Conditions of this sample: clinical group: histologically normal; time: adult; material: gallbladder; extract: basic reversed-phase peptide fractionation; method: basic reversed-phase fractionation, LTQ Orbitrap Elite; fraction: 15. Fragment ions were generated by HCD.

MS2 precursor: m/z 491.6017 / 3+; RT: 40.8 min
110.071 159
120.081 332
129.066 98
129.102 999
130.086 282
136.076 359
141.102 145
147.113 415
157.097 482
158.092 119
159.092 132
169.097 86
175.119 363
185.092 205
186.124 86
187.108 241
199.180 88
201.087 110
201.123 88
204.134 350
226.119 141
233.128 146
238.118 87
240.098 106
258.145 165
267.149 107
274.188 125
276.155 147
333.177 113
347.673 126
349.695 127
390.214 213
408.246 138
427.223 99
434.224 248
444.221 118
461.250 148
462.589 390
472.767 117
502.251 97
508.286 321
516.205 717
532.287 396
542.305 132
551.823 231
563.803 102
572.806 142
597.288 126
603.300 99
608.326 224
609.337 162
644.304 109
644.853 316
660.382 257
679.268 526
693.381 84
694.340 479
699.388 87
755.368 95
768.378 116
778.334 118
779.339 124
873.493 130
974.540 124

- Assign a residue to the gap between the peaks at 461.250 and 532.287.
  gap=71.037; residue=alanine (A); residue mass=71.037

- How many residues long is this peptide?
  14 residues in total.

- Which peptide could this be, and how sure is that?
  SPADKTNVKAAWGK
Certainty: almost certain, 99%
Could also be: n/a

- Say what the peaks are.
  y1-H2O 129.102
y1-NH3 130.086
y1 147.113
a2 157.097
immonium W 159.092
b2 185.092
y2-H2O 186.124
y2-NH3 187.108
y2 204.134
b3-H2O 238.118
y3 390.214
y4-NH3 444.221
y4 461.250
y13 3+ 462.589
y5 532.287
y10 2+ 551.823
y11 2+ 609.337
y12 2+ 644.853
y6 660.382
y13 2+ 693.381
y8 873.493
y9 974.540